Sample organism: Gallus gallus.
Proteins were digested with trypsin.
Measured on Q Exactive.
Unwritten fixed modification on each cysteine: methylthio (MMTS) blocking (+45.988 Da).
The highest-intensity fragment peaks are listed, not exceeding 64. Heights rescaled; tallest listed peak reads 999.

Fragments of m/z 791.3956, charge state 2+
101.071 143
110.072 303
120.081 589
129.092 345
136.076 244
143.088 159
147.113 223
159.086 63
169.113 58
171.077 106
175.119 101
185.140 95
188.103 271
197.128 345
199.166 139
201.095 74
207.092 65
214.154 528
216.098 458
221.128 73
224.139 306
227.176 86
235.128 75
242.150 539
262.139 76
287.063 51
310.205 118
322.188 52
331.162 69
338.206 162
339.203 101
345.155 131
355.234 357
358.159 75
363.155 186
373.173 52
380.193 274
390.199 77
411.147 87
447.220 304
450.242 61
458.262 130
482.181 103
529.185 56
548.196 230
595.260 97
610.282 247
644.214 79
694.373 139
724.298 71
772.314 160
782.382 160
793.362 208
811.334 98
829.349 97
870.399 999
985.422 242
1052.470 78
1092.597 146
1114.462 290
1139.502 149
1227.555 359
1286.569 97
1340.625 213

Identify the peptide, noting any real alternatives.
QLIIEDPYYGNEK (prob. 0.99)

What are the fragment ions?
m/z 101.07: a1
m/z 136.08: imm Y
m/z 147.11: y1
m/z 214.15: a2
m/z 224.14: b2-H2O
m/z 227.18: int LI
m/z 242.15: b2
m/z 338.21: b3-NH3
m/z 355.23: b3
m/z 358.16: int IED
m/z 373.17: y3-NH3
m/z 390.20: y3
m/z 447.22: y4
m/z 610.28: y5
m/z 694.37: b6-H2O
m/z 724.30: int PYYGNE
m/z 782.38: precursor-H2O++
m/z 870.40: y7
m/z 985.42: y8
m/z 1114.46: y9
m/z 1227.56: y10
m/z 1340.63: y11

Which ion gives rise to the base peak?
The signal at m/z 870.399 corresponds to y7, namely the last 7 residues (PYYGNEK), charge 1+.

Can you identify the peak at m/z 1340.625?
Peak m/z 1340.625 -> y11: the last 11 residues (IIEDPYYGNEK), charge 1+.

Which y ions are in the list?
y1, y3, y4, y5, y7, y8, y9, y10 and y11.

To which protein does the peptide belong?
Low molecular weight phosphotyrosine protein phosphatase (ACP1, Q5ZKG5), residues 125 to 137.